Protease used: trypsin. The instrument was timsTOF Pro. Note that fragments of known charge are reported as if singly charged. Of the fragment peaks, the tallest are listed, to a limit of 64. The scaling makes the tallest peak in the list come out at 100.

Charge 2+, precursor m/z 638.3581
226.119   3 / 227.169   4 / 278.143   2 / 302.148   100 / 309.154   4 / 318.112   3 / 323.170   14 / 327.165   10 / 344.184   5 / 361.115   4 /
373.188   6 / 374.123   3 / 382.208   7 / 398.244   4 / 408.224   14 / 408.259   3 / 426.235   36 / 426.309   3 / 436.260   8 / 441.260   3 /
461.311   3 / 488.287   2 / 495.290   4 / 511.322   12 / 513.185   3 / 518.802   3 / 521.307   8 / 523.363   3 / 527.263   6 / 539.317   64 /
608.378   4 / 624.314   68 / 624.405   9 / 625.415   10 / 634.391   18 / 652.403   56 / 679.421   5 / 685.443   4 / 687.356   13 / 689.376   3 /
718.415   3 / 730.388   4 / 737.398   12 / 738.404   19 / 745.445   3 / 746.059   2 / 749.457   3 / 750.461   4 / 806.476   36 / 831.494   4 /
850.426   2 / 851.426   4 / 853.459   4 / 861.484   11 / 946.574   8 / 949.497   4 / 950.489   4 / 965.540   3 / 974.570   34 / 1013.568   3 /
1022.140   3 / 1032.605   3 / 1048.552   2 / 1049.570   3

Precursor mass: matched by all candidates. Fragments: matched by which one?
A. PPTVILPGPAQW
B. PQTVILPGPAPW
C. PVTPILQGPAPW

Option B. Matched b and y fragment ions: 0 for A, 13 for B and 6 for C.

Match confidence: very strong
Peak identities: 302.148 = y2 | 624.314 = y6 | 539.317 = b5 | 652.403 = b6 | 426.235 = b4 | 806.476 = b8 | 974.570 = b10 | 634.391 = b6-H2O | 408.224 = b4-H2O | 323.170 = internal PGPA | 511.322 = a5 | 737.398 = y7 | 327.165 = b3 | 624.405 = a6 | 521.307 = b5-H2O | 946.574 = a10 | 527.263 = y5 | 373.188 = y3 | 309.154 = b3-H2O | 226.119 = b2 | 749.457 = b7